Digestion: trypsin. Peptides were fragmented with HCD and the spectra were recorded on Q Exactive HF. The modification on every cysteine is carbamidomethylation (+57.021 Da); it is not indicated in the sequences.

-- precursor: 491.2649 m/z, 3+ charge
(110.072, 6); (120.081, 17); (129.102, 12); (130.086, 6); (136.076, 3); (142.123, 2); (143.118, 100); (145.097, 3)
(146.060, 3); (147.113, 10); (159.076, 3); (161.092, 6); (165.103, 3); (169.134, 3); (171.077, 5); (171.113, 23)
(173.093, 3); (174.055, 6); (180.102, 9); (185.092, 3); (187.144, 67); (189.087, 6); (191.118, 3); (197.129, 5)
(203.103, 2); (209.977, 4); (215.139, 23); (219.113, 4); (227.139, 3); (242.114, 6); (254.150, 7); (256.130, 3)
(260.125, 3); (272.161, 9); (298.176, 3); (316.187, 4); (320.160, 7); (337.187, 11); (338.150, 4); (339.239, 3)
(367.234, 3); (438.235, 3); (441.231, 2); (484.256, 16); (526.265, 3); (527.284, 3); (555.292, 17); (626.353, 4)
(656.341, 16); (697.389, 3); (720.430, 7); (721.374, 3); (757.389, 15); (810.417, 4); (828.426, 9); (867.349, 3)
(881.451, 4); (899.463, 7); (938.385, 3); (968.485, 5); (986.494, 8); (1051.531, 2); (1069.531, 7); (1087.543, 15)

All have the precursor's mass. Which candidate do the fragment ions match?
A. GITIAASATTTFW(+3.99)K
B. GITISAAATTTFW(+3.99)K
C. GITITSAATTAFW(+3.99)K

The peptide is GITITSAATTAFW(+3.99)K (C).

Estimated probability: 90%
Peak annotations:
- 147.113: y1
- 337.187: y2
- 484.256: y3
- 555.292: y4
- 656.341: y5
- 757.389: y6
- 828.426: y7
- 899.463: y8
- 986.494: y9
- 1087.543: y10
- 171.113: b2
- 272.161: b3
- 129.102: y1-18
- 130.086: y1-17
- 320.160: y2-17
- 810.417: y7-18
- 881.451: y8-18
- 441.231: y8-18^2
- 968.485: y9-18
- 1069.531: y10-18
- 254.150: b3-18
- 367.234: b4-18
- 626.353: b7-18
- 697.389: b8-18
- 143.118: a2
- 145.097: int(AT-28)
- 159.076: int(SA)
- 161.092: int(TS-28)
- 171.077: int(TS-18)
- 173.093: int(AT)
- 185.092: int(TT-18)
- 187.144: int(IT-28)
- 189.087: int(TS)
- 191.118: int(AF-28)
- 197.129: int(IT-18)
- 203.103: int(TT)
- 215.139: int(IT)
- 219.113: int(AF)
- 242.114: int(TSA-18)
- 260.125: int(TSA)
- 298.176: int(TIT-18)
- 316.187: int(TIT)
- 338.150: int(FW(+3.99))
- 120.081: F immonium